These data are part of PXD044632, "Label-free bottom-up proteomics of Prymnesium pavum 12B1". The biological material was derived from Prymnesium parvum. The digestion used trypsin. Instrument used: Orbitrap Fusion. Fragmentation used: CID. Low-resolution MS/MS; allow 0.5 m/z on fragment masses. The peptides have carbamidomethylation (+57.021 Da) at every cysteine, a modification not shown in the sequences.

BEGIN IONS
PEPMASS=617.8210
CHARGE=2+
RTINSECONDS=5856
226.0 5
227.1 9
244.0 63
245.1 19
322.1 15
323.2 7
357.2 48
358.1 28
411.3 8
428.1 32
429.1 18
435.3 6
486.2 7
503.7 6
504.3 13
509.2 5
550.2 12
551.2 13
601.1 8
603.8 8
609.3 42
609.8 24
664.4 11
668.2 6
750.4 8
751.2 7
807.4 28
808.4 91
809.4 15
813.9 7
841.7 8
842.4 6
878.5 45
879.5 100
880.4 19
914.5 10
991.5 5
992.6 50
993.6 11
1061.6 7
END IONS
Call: DQIAGSLDLFR (very strong)
Calculated mass: 1233.6354 Da
Backbone bonds with an ion: 7 of 10
Protein match: Uncharacterized protein (AB1Y20_020049, A0AB34JSK0)
Position in protein: 106-116
Protein's organism: Prymnesium parvum
Precursor neutral mass: 1233.627 Da
Order not fixed by the main ion series: D1-Q2, S6-L7, F10-R11
Assignments:
b_2-H2O: 226.0
b_2-NH3: 227.1
b_2: 244.0
y_2: 322.1
b_3: 357.2
b_4-NH3: 411.3
b_4: 428.1
y_3: 435.3
y_4: 550.2
y_10-H2O++: 551.2
precursor-H2O++: 609.3
b_7-NH3: 668.2
y_6: 750.4
y_7: 807.4
y_8: 878.5
y_9: 991.5